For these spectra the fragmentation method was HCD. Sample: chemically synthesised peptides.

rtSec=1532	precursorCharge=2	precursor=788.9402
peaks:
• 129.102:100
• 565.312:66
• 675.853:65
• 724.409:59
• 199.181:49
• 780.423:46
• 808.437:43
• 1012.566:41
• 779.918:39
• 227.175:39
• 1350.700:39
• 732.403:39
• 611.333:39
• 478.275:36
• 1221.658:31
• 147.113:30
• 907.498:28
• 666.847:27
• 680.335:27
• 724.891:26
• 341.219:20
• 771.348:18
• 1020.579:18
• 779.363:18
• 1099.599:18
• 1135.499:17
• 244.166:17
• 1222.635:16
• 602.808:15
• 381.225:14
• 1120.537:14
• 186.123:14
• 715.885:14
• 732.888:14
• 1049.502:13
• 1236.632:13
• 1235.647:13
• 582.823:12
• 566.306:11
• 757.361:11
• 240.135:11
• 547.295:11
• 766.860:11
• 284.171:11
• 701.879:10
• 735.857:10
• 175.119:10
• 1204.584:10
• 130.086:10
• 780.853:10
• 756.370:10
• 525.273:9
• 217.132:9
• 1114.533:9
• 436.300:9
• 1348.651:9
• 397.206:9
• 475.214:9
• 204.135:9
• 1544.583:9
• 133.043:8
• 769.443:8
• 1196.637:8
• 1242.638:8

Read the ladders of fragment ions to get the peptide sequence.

The precursor's neutral mass is 1575.866 Da, given m/z 788.9402 and charge 2+.

y ladder (C-terminus first), start = water + proton (19.018):
y1 147.113: +128.095 = K
y2 284.171: +137.058 = H
y3 381.225: +97.054 = P
y4 478.275: +97.050 = P
y5 565.312: +87.037 = S
y6 680.335: +115.023 = D
y7 808.437: +128.102 = K
y8 907.498: +99.061 = V
y9 1020.579: +113.081 = L/I
y(n) 1221.658: +201.079 = possibly N + S
y(n) 1350.700: +129.042 = E
From the end of the y ladder to the whole peptide (MH+): 226.17 = possibly L/I + L/I

b ladder, read from the N-terminal end, beginning with a proton (1.007):
b2 227.175: +226.168 = possibly L/I + L/I
b(n) 769.443: +542.268 = residues not identified by this step
b(n) 1012.566: +243.123 = possibly D + K, or R + S
b(n) 1099.599: +87.033 = S

So far the sequence reads {226.168}E{201.079}LVKDSPPHK, with masses in place of the unread parts. Any L could be I.

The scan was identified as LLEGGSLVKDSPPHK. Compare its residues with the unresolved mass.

LL accounts for the 226.168 gap (calc. 226.168).
GGS accounts for the 201.079 gap (calc. 201.075).
Calculated mass 1575.862 Da; observed 1575.866 Da.

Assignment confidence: almost certain, 99%
Annotation:
- 129.102: y1-H2O
- 130.086: y1-NH3
- 147.113: y1
- 199.181: a2
- 227.175: b2
- 284.171: y2
- 381.225: y3
- 478.275: y4
- 547.295: y5-H2O
- 565.312: y5
- 582.823: y11++
- 611.333: y12++
- 666.847: y13-H2O++
- 675.853: y13++
- 680.335: y6
- 715.885: b14++
- 769.443: b8
- 780.423: precursor-NH3++
- 808.437: y7
- 907.498: y8
- 1012.566: b10
- 1020.579: y9
- 1099.599: b11
- 1221.658: y12
- 1350.700: y13